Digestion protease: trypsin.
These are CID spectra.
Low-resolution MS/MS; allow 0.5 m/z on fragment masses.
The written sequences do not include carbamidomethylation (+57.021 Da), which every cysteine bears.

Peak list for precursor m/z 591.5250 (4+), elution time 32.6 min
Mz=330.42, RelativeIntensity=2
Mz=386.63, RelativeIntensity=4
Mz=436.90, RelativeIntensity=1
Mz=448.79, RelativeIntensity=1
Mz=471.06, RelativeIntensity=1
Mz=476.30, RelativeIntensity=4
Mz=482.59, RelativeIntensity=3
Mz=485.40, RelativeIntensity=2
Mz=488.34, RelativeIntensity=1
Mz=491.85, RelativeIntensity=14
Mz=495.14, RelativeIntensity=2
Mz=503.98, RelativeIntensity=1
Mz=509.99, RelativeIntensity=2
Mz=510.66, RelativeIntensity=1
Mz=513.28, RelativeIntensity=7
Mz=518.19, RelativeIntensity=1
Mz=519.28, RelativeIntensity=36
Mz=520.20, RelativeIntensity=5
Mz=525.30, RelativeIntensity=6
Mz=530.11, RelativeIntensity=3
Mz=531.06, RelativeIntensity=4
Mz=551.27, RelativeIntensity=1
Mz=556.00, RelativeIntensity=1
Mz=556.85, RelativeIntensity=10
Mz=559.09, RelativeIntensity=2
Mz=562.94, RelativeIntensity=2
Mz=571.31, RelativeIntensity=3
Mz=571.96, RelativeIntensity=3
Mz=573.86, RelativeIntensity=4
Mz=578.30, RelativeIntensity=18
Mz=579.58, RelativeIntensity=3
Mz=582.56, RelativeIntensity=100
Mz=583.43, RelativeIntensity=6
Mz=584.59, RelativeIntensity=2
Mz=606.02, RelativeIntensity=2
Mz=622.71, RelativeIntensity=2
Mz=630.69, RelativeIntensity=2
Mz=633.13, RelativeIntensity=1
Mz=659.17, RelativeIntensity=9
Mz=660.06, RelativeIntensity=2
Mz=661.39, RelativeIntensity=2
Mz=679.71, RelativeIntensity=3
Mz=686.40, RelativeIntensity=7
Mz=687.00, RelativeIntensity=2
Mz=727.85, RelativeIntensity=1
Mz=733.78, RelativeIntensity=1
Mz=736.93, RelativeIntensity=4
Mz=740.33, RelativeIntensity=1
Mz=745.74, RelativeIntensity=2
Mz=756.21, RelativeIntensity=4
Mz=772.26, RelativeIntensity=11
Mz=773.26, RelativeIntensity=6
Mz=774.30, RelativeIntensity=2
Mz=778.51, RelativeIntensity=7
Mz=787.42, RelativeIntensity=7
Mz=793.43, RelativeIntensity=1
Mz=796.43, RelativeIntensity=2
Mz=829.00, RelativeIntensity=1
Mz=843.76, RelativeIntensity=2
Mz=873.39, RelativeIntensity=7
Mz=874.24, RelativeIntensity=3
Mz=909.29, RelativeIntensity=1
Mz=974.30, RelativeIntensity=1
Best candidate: EPTHVEESHSQQTTLEYGYK
ID confidence: 90%
PTMs: none | Monoisotopic mass: 2362.0713 Da | Bond coverage: 4 of 19 | Observed mass: 2362.071 Da | Stretches of unproven order: E1-T13, Y17-K20
Annotated peaks:
530.11 y4
659.17 y5
772.26 y6
386.63 y6++
873.39 y7
491.85 b13-H2O+++ or b13-NH3+++
660.06 y5 iso1
773.26 y6 iso1
874.24 y7 iso1